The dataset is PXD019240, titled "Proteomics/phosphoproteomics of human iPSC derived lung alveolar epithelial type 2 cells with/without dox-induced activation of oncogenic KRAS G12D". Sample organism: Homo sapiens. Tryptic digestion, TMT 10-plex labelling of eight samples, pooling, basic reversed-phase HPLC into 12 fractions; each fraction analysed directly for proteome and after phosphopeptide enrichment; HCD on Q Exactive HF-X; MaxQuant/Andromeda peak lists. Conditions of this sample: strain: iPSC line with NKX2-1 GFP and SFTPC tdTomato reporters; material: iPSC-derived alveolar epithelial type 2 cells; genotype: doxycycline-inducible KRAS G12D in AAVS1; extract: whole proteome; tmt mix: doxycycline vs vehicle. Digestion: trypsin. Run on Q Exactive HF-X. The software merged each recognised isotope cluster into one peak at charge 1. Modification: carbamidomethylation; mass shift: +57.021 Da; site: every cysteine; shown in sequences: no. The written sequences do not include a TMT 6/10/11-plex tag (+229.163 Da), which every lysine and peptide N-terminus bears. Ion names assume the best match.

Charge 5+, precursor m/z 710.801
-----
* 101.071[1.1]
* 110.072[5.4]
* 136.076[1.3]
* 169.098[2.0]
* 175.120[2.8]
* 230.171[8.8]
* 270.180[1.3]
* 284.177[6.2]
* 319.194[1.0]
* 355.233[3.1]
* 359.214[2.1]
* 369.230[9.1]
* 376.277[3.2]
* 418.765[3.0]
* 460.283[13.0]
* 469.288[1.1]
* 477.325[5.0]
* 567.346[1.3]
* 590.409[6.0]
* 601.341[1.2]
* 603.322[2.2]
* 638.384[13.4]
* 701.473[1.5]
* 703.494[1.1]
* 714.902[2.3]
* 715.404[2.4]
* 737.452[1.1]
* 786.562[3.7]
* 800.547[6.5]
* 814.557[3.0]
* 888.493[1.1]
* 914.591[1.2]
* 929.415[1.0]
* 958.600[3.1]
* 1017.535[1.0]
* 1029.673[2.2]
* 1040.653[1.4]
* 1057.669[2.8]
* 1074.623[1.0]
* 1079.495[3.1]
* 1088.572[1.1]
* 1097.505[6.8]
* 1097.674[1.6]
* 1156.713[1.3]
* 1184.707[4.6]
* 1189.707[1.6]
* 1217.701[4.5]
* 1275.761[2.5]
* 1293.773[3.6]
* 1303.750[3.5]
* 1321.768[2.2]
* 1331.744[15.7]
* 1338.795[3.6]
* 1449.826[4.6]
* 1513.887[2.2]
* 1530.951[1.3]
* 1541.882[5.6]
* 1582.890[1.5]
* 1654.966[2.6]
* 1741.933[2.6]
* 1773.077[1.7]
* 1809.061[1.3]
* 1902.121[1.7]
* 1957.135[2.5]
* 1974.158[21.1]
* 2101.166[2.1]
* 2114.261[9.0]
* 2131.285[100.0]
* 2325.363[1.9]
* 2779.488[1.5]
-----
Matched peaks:
| m/z | ion |
|---|---|
| 175.120 | y1 |
| 603.322 | y6 |
| 888.493 | y9 |
| 1017.535 | y10 |
| 1088.572 | y11 |
| 1582.890 | y13 |
| 1809.061 | y15 |
| 2101.166 | y17 |
| 701.473 | b2 |
| 814.557 | b3 |
| 1040.653 | b5 |
| 1097.674 | b6 |
| 1184.707 | b7 |
| 1321.768 | b8 |
| 1449.826 | b9 |
| 1741.933 | b11 |
| 2325.363 | b14 |
| 1331.744 | b17^2+ |
| 1303.750 | b8-H2O |
| 786.562 | a3 |
| 1156.713 | a7 |
| 1293.773 | a8 |
| 101.071 | imm(Q) |
| 110.072 | imm(H) |
| 136.076 | imm(Y) |
| 230.171 | intact tag |
Candidate: KNIPEGSHQYELLKHAEATLGSGNLR
Assignment confidence: almost certain
Other candidates: none
Molecular formula: C148[13C]12H260N41[15N]3O46; Cleavages seen: 15 of 25; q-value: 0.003